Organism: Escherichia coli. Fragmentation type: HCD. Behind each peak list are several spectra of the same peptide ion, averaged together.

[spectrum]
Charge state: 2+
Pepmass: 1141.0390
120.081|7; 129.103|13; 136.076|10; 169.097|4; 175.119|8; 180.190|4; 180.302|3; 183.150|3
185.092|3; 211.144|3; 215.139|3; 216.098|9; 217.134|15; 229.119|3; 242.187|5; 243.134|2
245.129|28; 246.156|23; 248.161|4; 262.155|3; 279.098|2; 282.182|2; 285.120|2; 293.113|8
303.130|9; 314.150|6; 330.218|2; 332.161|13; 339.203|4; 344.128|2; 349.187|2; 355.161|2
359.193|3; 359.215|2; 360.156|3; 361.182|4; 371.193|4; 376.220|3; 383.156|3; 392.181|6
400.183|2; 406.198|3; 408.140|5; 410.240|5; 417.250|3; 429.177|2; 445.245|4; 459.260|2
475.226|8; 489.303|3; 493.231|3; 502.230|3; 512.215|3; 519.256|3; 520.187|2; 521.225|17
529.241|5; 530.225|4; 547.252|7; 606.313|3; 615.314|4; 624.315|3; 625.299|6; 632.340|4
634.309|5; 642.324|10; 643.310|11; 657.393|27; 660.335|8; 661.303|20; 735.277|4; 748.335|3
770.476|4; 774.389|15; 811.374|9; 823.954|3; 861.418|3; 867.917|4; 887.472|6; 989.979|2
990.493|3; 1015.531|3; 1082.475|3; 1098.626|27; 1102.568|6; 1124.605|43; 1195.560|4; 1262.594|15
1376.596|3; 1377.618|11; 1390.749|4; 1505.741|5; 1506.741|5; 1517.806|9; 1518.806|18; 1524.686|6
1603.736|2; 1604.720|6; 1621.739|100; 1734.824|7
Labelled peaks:
m/z 120.081: imm F
m/z 175.119: y1
m/z 183.150: int LP-CO
m/z 185.092: int SP
m/z 211.144: int LP
m/z 216.098: b2
m/z 217.134: int PF-CO
m/z 245.129: int PF
m/z 246.156: y2
m/z 285.120: b3-H2O
m/z 303.130: b3
m/z 314.150: int SPF-H2O
m/z 332.161: int SPF
m/z 360.156: int PFD
m/z 361.182: y3
m/z 383.156: b4-NH3
m/z 400.183: b4
m/z 445.245: int SPFL
m/z 475.226: y4
m/z 519.256: a5
m/z 520.187: int PFDC[+57.0215]
m/z 529.241: b5-H2O
m/z 530.225: b5-NH3
m/z 547.252: b5
m/z 632.340: a6
m/z 642.324: b6-H2O
m/z 643.310: b6-NH3
m/z 660.335: b6
m/z 661.303: y5
m/z 735.277: int PFDC[+57.0215]SQ
m/z 774.389: y6
m/z 811.374: y13^2
m/z 867.917: y14^2
m/z 887.472: y7
m/z 989.979: y16^2
m/z 990.493: y16^2 13C
m/z 1015.531: y8
m/z 1102.568: y9
m/z 1262.594: y10
m/z 1376.596: b12-H2O
m/z 1377.618: y11
m/z 1524.686: y12
m/z 1603.736: b14-NH3
m/z 1604.720: y13-NH3
m/z 1621.739: y13
m/z 1734.824: y14
Candidates:
1) TNSPFLPFDC[+57.0215]SQIIWNDAR - firm, 99%
Species: Escherichia coli; Order not shown by the fragments: T1-N2